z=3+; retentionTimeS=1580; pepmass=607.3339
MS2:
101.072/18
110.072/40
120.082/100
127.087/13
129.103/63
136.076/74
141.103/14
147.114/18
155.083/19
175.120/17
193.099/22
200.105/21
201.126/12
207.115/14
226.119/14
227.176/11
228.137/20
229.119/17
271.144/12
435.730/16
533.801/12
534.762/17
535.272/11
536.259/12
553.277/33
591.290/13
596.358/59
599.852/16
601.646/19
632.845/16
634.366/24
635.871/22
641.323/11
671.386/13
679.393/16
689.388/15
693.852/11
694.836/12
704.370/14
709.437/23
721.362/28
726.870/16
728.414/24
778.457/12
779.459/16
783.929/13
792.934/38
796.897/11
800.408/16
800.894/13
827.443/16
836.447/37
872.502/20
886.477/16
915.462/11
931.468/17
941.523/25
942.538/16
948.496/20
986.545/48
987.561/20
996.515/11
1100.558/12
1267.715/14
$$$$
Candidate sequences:
1. GPAQAQPALNYIGAHLAK (prob. 99%)
Precursor mass error: +3.2 ppm | Share of listed intensity explained: 42% | Bonds covered: 9 of 17 | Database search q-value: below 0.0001 | From protein: Bacterial group 1 Ig-like protein (DEACI_2012, A0A8S0XCA5) | Precursor neutral mass: 1818.980 Da | Stretches of unproven order: G1-P2, Q4-Q6, P7-A8, G13-A17
Assigned peaks: 136.076: immonium Y, 129.103: y1-H2O, 596.358: y6, 986.545: y9, 110.072: immonium H, 553.277: b6, 721.362: b8, 634.366: y12++, 709.437: y7, 948.496: b10, 872.502: y8, 155.083: b2, 147.114: y1, 101.072: immonium Q, 931.468: b10-NH3, 1267.715: y12, 226.119: b3, 127.087: a2, 271.144: internal AQA, 201.126: y2-NH3, 535.272: b6-H2O

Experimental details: This one is from Acididesulfobacillus acetoxydans. Peptides were produced with trypsin as the protease. MS2 spectra: HCD, acquired on Orbitrap Exploris 480.